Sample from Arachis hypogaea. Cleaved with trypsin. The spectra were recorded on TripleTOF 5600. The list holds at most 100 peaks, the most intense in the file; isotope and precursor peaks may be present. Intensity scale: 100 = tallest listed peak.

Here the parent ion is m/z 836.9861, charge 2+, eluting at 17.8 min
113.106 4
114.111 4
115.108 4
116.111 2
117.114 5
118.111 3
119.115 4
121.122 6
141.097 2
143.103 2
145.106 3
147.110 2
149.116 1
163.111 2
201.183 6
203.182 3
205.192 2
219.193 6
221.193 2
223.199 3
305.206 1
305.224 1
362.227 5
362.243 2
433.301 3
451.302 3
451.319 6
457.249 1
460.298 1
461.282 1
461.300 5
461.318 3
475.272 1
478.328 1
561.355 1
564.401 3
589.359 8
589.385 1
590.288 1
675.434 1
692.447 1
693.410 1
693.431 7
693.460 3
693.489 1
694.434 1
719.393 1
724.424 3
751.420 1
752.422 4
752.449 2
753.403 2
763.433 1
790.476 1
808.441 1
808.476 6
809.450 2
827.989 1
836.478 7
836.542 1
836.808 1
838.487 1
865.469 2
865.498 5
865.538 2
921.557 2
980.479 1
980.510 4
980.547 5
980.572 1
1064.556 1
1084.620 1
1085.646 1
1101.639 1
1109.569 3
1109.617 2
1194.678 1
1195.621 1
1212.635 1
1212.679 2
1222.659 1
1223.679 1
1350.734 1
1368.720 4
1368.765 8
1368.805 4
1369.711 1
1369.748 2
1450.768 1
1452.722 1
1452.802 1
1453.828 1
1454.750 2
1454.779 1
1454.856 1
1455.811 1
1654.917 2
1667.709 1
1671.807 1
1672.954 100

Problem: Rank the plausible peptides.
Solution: [iTRAQ8plex]-GVQYLN[Deamidated]EIK[iTRAQ8plex] (confident, 99%)

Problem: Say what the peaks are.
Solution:
589.359,b3
693.431,y3
121.122,reporter ion
451.319,y1
808.476,y4
980.547,b6
461.300,b2
117.114,reporter ion
865.498,b5
362.227,b1
114.111,reporter ion
113.106,reporter ion
115.108,reporter ion
752.422,b4
119.115,reporter ion
433.301,a2
118.111,reporter ion
564.401,y2
724.424,a4
1109.569,b7
116.111,reporter ion
921.557,y5
1212.679,y7
561.355,a3
827.989,parent-H2O++
675.434,y3-H2O
1222.659,b8
461.282,y5++
1084.620,y6
1194.678,y7-H2O
694.434,y3 isotope